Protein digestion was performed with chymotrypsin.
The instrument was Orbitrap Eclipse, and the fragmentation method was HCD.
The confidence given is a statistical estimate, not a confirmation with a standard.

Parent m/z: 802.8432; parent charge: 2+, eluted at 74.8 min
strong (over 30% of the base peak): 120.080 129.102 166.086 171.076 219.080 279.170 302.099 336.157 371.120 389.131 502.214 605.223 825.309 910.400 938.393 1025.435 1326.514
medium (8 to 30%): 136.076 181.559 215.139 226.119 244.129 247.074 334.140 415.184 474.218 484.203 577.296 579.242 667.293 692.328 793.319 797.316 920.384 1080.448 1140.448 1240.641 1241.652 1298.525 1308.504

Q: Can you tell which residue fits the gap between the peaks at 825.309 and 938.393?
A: The separation is 113.084, consistent with leucine or isoleucine (L/I) at residue mass 113.084.

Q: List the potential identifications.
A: DMDKDGYISN[+0.9840]GELF, 0.98

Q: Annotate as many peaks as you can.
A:
mz,ion
120.08,imm F
136.08,imm Y
166.09,y1
219.08,a2
244.13,internal DK
247.07,b2
279.17,y2
302.10,internal N[+0.9840]GE
389.13,internal SN[+0.9840]GE
415.18,internal N[+0.9840]GEL
605.22,b5
667.29,y6
797.32,a7
825.31,b7
910.40,a8
920.38,b8-H2O
938.39,b8
1140.45,b10
1298.53,a12
1308.50,b12-H2O
1326.51,b12

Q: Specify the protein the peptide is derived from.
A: Calcineurin subunit B type 1 (PPP3R1, P63098), residues 100 to 113; the same sequence is also encoded elsewhere (other genes: 1).

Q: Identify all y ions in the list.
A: y1, y2 and y6.

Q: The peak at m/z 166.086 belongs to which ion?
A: m/z 166.086 corresponds to y1, i.e. the last residue (F), charge 1+.